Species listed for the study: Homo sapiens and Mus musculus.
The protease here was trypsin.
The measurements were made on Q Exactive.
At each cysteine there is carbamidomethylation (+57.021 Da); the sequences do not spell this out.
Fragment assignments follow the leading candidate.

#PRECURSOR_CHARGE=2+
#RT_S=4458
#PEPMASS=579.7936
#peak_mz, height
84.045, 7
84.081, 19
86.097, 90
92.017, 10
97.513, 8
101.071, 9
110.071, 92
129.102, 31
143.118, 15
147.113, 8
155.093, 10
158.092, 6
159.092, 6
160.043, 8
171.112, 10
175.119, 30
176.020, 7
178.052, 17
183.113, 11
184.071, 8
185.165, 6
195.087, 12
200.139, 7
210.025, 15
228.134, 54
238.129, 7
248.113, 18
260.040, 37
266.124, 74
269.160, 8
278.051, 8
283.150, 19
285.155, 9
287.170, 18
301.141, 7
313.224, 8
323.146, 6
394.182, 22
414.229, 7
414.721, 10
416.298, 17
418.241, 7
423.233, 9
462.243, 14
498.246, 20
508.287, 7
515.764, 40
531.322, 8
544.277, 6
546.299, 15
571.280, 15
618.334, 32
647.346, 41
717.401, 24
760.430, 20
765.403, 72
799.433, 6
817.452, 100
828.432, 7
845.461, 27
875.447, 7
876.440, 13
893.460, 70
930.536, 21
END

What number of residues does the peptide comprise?
Number of residues: 10.

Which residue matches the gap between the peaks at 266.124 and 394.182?
Gap: 128.058 | Match: glutamine (Q) | Residue mass: 128.059

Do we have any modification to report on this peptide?
No, there is none to report.

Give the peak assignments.
110.07 imm(H), 266.12 b3, 765.40 y6, 893.46 y7, 515.76 y8++, 618.33 y5, 175.12 y1, 394.18 b4, 248.11 b3-H2O, 571.28 prec-NH3++, 462.24 y3, 876.44 y7-NH3, 101.07 a2, 84.05 imm(Q-NH3), 238.13 a3, 875.45 y7-H2O, 158.09 y1-NH3, 544.28 y9++, 323.15 int(GHQ), 159.09 imm(W)

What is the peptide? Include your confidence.
AGHQFGVTWR 99%
Likely also present: AGVIGLTQTAAR (2+), giving 228.13 b3, 418.24 y4, 546.30 y5, 647.35 y6, 760.43 y7, 817.45 y8, 930.54 y9